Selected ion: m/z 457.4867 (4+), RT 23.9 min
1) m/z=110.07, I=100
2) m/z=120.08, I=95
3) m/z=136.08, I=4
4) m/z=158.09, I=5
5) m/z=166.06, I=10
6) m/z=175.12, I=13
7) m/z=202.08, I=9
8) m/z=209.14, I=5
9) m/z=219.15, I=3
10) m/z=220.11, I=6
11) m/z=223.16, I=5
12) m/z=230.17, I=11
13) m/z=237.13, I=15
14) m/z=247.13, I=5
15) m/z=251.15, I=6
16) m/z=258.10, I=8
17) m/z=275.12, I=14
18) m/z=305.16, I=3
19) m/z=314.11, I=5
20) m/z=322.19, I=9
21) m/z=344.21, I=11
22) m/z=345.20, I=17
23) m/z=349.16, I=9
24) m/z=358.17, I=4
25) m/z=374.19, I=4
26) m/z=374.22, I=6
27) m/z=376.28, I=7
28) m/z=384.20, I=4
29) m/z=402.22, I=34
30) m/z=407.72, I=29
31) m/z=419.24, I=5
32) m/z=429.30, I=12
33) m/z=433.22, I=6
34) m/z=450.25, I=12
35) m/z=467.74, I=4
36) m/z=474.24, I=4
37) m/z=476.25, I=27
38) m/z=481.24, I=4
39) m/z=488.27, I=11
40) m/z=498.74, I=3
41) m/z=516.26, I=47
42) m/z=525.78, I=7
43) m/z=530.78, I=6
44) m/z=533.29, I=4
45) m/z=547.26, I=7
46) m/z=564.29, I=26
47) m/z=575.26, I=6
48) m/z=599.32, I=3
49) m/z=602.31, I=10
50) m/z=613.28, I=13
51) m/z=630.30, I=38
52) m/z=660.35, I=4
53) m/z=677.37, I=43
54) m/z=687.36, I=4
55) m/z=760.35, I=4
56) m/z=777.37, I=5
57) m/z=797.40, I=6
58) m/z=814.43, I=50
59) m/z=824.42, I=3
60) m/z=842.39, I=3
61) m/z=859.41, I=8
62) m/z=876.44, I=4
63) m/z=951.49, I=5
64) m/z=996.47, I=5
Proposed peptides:
1) (tmt)-DGNNFVHHLNQFR [99%]
Modified residues: a TMT 6/10/11-plex tag on the N-terminus | Formula: C78[13C]4H120N25[15N]O22 | Calculated mass: 1825.9175 Da | Bonds covered: 12 of 12 | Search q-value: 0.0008 | From protein: DUF4919 domain-containing protein (EU348_18400, A0A411DRS1)
Peaks accounted for: 175.12: y1, 322.19: y2, 450.25: y3, 564.29: y4, 677.37: y5, 814.43: y6, 407.72: y6++, 951.49: y7, 476.25: y7++, 525.78: y8++, 599.32: y9++, 345.20: b1, 402.22: b2, 516.26: b3, 630.30: b4, 777.37: b5, 876.44: b6, 158.09: y1-NH3, 305.16: y2-NH3, 433.22: y3-NH3, 547.26: y4-NH3, 660.35: y5-NH3, 797.40: y6-NH3, 467.74: y7-NH3++, 384.20: b2-H2O, 613.28: b4-NH3, 760.35: b5-NH3, 859.41: b6-NH3, 996.47: b7-NH3, 498.74: b7-NH3++, 374.22: a2, 488.27: a3, 602.31: a4, 209.14: internal VH-CO, 223.16: internal HL-CO, 237.13: internal VH, 247.13: internal HH-CO, 251.15: internal HL, 275.12: internal HH, 374.19: internal VHH, 110.07: immonium H, 120.08: immonium F, 230.17: intact tag

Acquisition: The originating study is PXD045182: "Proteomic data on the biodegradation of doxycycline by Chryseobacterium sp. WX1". Derived from Chryseobacterium sp. P567. Proteolysis was carried out with trypsin. The measurements used Orbitrap Exploris 480 as the mass spectrometer and HCD for fragmentation.